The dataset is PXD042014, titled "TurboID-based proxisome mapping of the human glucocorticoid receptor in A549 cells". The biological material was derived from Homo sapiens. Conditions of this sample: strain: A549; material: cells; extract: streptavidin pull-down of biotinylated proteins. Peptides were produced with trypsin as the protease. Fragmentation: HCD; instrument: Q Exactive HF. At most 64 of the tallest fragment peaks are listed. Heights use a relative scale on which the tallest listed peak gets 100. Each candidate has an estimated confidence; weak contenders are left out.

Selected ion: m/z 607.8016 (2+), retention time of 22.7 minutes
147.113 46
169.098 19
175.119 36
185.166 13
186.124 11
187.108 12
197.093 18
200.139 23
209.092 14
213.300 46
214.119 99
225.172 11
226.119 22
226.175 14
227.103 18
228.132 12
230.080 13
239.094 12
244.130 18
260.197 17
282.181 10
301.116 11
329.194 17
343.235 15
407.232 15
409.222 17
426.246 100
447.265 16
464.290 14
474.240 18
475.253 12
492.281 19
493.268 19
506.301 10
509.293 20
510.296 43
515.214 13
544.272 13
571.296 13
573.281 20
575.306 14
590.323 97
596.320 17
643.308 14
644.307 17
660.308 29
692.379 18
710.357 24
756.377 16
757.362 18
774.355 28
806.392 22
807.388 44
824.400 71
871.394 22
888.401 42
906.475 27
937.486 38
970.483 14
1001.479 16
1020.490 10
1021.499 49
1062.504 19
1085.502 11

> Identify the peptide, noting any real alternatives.
1. VNINNSM[Oxidation]PPGR: 0.99

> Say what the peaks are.
y1 175.119
a2 186.124
b2-NH3 197.093
b2 214.119
y3 329.194
y4-NH3 409.222
y4 426.246
y5 573.281
y6 660.308
y7-CH4SO 710.357
y7 774.355
y8-CH4SO 824.400
y8 888.401
y9-CH4SO 937.486
y9 1001.479

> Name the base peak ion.
What appears at m/z 426.246 is y4, namely the last 4 residues (PPGR), charge 1+.

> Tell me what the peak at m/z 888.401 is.
m/z 888.401 corresponds to y8, i.e. the last 8 residues (NNSMPPGR), charge 1+.

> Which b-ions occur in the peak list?
b2.

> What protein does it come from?
CREB-binding protein (CREBBP, Q92793), residues 1975 to 1985.